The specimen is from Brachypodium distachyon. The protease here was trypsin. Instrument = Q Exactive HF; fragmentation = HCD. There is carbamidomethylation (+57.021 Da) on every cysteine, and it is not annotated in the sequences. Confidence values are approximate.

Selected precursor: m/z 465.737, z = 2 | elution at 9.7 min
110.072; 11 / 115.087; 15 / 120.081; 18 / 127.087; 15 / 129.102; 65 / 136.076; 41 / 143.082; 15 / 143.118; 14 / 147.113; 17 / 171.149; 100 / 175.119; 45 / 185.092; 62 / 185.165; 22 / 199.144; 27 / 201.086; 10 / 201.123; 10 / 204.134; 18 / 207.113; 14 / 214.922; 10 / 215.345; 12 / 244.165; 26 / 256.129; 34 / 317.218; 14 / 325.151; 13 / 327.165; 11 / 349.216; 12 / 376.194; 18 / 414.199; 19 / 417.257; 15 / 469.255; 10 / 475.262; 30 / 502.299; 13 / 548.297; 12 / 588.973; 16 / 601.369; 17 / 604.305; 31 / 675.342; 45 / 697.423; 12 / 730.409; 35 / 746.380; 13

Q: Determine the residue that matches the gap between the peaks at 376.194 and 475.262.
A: The distance between the peaks is 99.068, which fits the residue mass of valine (V), 99.068.

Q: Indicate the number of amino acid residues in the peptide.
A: Its length is 9 residues.

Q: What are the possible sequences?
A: [Acetyl]-AAAAEVSNR, probability 0.99

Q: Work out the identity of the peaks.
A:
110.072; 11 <?> / 115.087; 15 <?> / 120.081; 18 <?> / 127.087; 15 <?> / 129.102; 65 <?> / 136.076; 41 <?> / 143.082; 15 <?> / 143.118; 14 <?> / 147.113; 17 <?> / 171.149; 100 <?> / 175.119; 45 <y1> / 185.092; 62 <b2> / 185.165; 22 <?> / 199.144; 27 <?> / 201.086; 10 <?> / 201.123; 10 <?> / 204.134; 18 <?> / 207.113; 14 <?> / 214.922; 10 <?> / 215.345; 12 <?> / 244.165; 26 <?> / 256.129; 34 <b3> / 317.218; 14 <?> / 325.151; 13 <?> / 327.165; 11 <b4> / 349.216; 12 <?> / 376.194; 18 <y3> / 414.199; 19 <?> / 417.257; 15 <?> / 469.255; 10 <?> / 475.262; 30 <y4> / 502.299; 13 <?> / 548.297; 12 <?> / 588.973; 16 <?> / 601.369; 17 <?> / 604.305; 31 <y5> / 675.342; 45 <y6> / 697.423; 12 <?> / 730.409; 35 <?> / 746.380; 13 <y7>
Probable second peptide in the scan: VVEVNALGK (2+), giving 147.11 (y1); 199.14 (b2); 204.13 (y2); 317.22 (y3); 502.30 (y5); 601.37 (y6); 730.41 (y7)